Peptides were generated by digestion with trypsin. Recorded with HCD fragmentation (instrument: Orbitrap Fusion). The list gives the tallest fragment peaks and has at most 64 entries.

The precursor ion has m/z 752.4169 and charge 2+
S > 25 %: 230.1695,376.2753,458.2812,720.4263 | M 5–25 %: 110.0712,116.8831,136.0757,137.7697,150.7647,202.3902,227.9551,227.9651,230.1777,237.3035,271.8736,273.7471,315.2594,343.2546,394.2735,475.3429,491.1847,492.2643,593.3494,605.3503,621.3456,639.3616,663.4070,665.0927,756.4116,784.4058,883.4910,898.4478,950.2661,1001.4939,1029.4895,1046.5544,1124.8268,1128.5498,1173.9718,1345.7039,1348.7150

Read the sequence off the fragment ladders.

The uncharged mass of the precursor at m/z 752.4169 (2+) is 1502.819 Da.

y fragments, read from the C-terminus, starting with one water and one proton (19.018):
y1 376.2753: +357.2575 = K(+229.16)
y2 475.3429: +99.0676 = V
y4 663.4070: +188.0641 = a gap that could be G + M, or S + T
y5 720.4263: +57.0193 = G
y6 883.4910: +163.0647 = Y
y7 1046.5544: +163.0634 = Y
Remainder from the last y ion to MH+: 457.27 = a gap that could be D + L/I, or E + V, or M + P, after taking off the terminal +229.16

The b ladder begins at 1.007 (a proton) and is read from the N-terminus:
b1 343.2546: +342.2473 = L/I with the terminal +229.16
b2 458.2812: +115.0266 = D
b3 621.3456: +163.0644 = Y
b4 784.4058: +163.0602 = Y
b? 898.4478: +114.0420 = a mass that would fit N, or G + G
b? 1029.4895: +131.0417 = M
b? 1128.5498: +99.0603 = V
Last b ion to whole peptide (MH+, less water): 357.27 = K(+229.16)

Between the cleavages of b 898.4478 and y 663.4070, by the precursor mass: 57.02 = G

For the matched peptide, [TMT6plex]-IDYYGGMVK[TMT6plex], the calculated mass is 1502.821 Da. The masses do not tell L from I, so that choice is not read from the ladders.

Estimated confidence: 0.99
Fragment ions:
- 376.2753: y1
- 475.3429: y2
- 663.4070: y4
- 720.4263: y5
- 883.4910: y6
- 1046.5544: y7
- 343.2546: b1
- 458.2812: b2
- 621.3456: b3
- 784.4058: b4
- 898.4478: b6
- 1029.4895: b7
- 1128.5498: b8
- 315.2594: a1
- 593.3494: a3
- 756.4116: a4
- 1001.4939: a7
- 136.0757: imm Y
- 230.1695: intact tag